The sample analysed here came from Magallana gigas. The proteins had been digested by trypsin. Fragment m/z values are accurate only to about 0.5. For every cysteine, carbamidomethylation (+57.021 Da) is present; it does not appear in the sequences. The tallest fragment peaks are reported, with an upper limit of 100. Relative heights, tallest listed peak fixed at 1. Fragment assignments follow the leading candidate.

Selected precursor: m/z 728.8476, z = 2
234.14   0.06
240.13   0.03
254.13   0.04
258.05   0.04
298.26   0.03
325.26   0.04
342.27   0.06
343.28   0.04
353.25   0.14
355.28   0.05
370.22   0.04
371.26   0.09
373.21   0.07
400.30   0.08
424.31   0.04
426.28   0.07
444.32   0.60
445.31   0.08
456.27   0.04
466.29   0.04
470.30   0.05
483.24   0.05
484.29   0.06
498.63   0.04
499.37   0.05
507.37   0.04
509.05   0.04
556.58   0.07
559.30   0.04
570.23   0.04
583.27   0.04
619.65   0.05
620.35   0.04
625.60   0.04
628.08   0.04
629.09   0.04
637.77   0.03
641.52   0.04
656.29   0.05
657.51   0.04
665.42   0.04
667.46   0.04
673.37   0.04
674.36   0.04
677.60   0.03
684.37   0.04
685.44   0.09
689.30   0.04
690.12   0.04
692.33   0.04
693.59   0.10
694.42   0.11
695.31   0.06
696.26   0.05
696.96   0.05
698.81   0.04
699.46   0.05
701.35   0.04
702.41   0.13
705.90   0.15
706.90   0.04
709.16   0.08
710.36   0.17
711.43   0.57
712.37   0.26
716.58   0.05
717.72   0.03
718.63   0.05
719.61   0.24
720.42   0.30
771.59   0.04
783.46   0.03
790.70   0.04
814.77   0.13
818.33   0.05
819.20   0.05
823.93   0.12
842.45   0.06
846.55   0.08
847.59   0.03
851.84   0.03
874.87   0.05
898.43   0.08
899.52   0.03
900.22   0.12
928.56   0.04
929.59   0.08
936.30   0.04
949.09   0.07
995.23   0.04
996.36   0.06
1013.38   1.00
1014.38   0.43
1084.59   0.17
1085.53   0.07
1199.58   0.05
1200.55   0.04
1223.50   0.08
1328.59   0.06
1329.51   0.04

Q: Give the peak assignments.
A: 234.14 is y2 | 559.30 is y5 | 1084.59 is y10 | 1199.58 is y11 | 1328.59 is y12 | 258.05 is b2 | 373.21 is b3 | 1223.50 is b11 | 240.13 is b2-H2O | 355.28 is b3-H2O | 444.32 is y4 or b4 | 1013.38 is y9 or b9 | 719.61 is prec-H2O^2 | 1085.53 is y10+i | 1200.55 is y11+i | 1329.51 is y12+i

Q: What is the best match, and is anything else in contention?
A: KEDAPNNEDPLSK, probability 99%

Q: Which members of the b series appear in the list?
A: b2, b3 and b11.

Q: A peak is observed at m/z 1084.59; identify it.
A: m/z 1084.59 is due to y10, that is, the last 10 residues (APNNEDPLSK), charge 1+.

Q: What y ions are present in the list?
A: y2, y5, y10, y11 and y12.

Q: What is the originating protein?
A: EF-hand domain-containing protein (A0A8W8LHV3), residues 233 to 245 (not unique: other genes encoding it, 5).